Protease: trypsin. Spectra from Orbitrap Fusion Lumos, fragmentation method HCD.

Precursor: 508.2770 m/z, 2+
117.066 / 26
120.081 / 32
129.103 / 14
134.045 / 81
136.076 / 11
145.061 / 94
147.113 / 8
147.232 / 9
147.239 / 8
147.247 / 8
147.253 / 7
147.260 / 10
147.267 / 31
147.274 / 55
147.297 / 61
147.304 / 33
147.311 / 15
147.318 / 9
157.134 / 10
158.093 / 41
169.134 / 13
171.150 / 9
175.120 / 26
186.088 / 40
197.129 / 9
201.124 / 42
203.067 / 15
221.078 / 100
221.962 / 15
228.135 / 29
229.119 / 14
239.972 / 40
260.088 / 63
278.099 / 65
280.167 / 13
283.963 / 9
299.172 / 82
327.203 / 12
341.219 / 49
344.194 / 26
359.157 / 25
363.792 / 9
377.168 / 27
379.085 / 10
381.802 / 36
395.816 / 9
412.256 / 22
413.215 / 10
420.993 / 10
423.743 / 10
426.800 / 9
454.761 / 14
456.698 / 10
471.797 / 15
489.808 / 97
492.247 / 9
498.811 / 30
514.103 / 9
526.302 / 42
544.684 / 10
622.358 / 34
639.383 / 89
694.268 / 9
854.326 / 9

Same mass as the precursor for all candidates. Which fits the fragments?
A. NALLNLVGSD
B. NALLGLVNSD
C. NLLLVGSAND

NALLNLVGSD, choice A.

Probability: 99%
Fragment assignments:
m/z 134.045: y1 +D
m/z 221.078: y2 +S
m/z 278.099: y3 +G
m/z 377.168: y4 +V
m/z 186.088: b2 +NA
m/z 299.172: b3 +L
m/z 412.256: b4 +L
m/z 526.302: b5 +N
m/z 639.383: b6 +L
m/z 203.067: y2-H2O
m/z 260.088: y3-H2O
m/z 359.157: y4-H2O
m/z 622.358: b6-NH3
m/z 158.093: a2
m/z 117.066: int. GS-CO
m/z 145.061: int. GS
m/z 228.135: int. LN
m/z 327.203: int. NLV
m/z 341.219: int. LLN